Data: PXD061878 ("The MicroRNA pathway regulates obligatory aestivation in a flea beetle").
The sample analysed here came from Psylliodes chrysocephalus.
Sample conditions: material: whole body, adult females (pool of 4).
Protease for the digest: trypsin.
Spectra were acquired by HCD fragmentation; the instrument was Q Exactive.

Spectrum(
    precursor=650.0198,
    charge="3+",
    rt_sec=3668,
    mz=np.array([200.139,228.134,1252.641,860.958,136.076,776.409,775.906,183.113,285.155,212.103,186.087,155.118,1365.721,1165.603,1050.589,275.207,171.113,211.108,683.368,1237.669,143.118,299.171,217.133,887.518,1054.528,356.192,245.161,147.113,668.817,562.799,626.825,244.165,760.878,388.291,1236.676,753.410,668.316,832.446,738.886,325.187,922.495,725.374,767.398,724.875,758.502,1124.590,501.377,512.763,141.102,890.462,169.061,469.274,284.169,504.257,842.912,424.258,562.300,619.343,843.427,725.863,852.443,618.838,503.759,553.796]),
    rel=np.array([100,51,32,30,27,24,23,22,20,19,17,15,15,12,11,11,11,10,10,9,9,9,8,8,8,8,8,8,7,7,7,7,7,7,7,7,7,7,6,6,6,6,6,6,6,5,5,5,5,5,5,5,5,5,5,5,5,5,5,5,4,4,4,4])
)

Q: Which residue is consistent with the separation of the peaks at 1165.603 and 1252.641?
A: With a residue mass of 87.032, serine (S) matches the gap of 87.038.

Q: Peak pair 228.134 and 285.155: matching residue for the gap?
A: The observed gap, 57.021, agrees with the residue mass of glycine (G), 57.021.

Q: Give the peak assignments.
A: 136.076 = immonium Y, 143.118 = internal-LG-CO, 147.113 = y1, 171.113 = internal-LG, 186.087 = internal-GQ, 200.139 = a2, 211.108 = b2-NH3, 228.134 = b2, 275.207 = y2, 285.155 = b3, 299.171 = internal-LGQ, 356.192 = internal-GLGQ, 388.291 = y3, 501.377 = y4, 626.825 = y10++, 683.368 = y11++, 738.886 = y12-NH3++, 767.398 = y13-NH3++, 775.906 = y13++, 776.409 = y13++ isotope, 832.446 = y14++, 852.443 = y15-NH3++, 860.958 = y15++, 887.518 = y7, 1050.589 = y8, 1165.603 = y9, 1252.641 = y10, 1365.721 = y11

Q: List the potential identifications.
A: NLGLGQLSDYEQELLKK
Conf.: high